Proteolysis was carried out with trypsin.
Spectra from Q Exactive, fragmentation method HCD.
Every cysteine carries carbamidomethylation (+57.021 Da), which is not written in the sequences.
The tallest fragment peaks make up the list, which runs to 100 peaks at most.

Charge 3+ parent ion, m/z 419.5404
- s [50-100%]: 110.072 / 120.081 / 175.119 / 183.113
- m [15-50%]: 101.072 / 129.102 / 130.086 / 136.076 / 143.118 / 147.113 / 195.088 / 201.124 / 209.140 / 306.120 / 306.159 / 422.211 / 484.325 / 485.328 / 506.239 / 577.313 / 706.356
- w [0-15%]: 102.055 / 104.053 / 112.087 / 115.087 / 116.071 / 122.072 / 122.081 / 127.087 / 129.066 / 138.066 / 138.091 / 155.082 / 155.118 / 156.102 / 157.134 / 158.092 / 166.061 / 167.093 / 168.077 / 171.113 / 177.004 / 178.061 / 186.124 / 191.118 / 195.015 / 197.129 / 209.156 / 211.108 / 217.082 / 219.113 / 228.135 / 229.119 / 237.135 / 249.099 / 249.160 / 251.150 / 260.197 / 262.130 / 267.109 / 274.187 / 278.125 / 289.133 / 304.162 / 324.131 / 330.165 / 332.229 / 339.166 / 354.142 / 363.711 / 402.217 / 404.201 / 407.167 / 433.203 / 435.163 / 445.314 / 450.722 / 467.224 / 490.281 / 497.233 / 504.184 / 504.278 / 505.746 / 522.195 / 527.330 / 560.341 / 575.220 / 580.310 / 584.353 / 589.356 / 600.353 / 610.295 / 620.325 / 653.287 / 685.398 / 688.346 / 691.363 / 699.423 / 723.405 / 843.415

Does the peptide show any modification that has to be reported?
The answer is no.

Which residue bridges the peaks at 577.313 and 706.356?
The gap amounts to 129.043; the matching residue is glutamate (E) at residue mass 129.043.

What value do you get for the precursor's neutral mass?
1255.599 Da. Working: subtract the proton mass 1.00728 from the m/z, then multiply by 3.

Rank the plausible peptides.
EVQGHESALMR
P(correct): 99%

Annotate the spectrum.
- 101.07: Imm-Q
- 102.06: a1
- 104.05: Imm-M
- 110.07: Imm-H
- 112.09: Imm-R-NH3
- 158.09: y1-NH3
- 175.12: y1
- 201.12: a2
- 211.11: b2-H2O
- 229.12: b2
- 289.13: y2-NH3
- 306.12: GHE-H2O internal
- 306.16: y2
- 324.13: GHE internal
- 339.17: b3-H2O
- 354.14: HES internal
- 402.22: y3-NH3
- 422.21: y7++
- 450.72: y8++
- 467.22: b9-H2O++
- 490.28: y4
- 505.75: y9-H2O++
- 506.24: y9-NH3++
- 577.31: y5
- 688.35: y6-H2O
- 706.36: y6
- 843.42: y7

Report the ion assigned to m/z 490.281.
The ion observed at m/z 490.281 is y4. It represents the last 4 residues (ALMR), charge 1+.

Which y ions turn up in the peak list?
y1, y2, y4, y5, y6, y7 and y8.

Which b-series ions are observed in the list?
b2.

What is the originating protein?
Gelsolin (A0A1I8GIF7), residues 126 to 136; it is shared, with other genes numbering 4.